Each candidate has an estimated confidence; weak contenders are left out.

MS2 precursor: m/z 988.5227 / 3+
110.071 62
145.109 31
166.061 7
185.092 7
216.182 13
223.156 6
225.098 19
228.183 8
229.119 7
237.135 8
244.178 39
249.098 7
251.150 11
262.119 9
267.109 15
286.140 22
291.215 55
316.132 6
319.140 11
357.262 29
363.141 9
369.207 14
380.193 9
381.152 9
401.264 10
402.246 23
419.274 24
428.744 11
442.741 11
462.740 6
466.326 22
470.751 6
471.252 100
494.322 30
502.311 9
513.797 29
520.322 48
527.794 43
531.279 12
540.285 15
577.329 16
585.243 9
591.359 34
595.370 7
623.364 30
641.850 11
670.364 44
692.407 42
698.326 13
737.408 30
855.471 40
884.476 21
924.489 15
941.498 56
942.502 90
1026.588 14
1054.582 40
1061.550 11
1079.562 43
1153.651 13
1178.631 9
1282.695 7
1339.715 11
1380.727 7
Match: [+144.1021]-VIHENFGIVEGLMTTVHSYTATQK[+144.1021] (confidence 0.99)
Formula: C127[13C]6H211N33[15N]2O39S; Mass error: -0.1 ppm; Backbone bonds with an ion: 21 of 23; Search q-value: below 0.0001; Species: Mus musculus; Stretches of unproven order: L12-M13
Explained peaks: Imm-H at 110.071, cleaved tag at 145.109, a1 at 216.182, internal-IH-CO at 223.156, internal-HS at 225.098, internal-VE at 229.119, internal-VH at 237.135, b1 at 244.178, internal-HE-H2O at 249.098, internal-IH at 251.150, internal-NF at 262.119, internal-HE at 267.109, internal-VEG at 286.140, y1 at 291.215, internal-NFG at 319.140, b2 at 357.262, internal-HEN-H2O at 363.141, b5++ at 369.207, internal-IHE at 380.193, internal-HEN at 381.152, y2-H2O at 401.264, y2-NH3 at 402.246, y2 at 419.274, b6++ at 442.741, b7-NH3++ at 462.740, a3 at 466.326, b7++ at 471.252, b3 at 494.322, y3-H2O at 502.311, y3 at 520.322, b8++ at 527.794, y8-H2O++ at 531.279, y8++ at 540.285, b9++ at 577.329, y4 at 591.359, a4 at 595.370, b4 at 623.364, b10++ at 641.850, b11++ at 670.364, y5 at 692.407, b5 at 737.408, y6 at 855.471, b6 at 884.476, y7-H2O at 924.489, b7 at 941.498, y7 at 942.502, a8 at 1026.588, b8 at 1054.582, y8-H2O at 1061.550, y8 at 1079.562, b9 at 1153.651, y9 at 1178.631, b10 at 1282.695, b11 at 1339.715, y11 at 1380.727

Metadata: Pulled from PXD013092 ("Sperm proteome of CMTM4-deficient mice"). The sample was taken from Mus musculus. Sample details: material: sperm; itraq mix: Cmtm4 knockout and wild type. The sample was digested using trypsin. Source instrument: Q Exactive.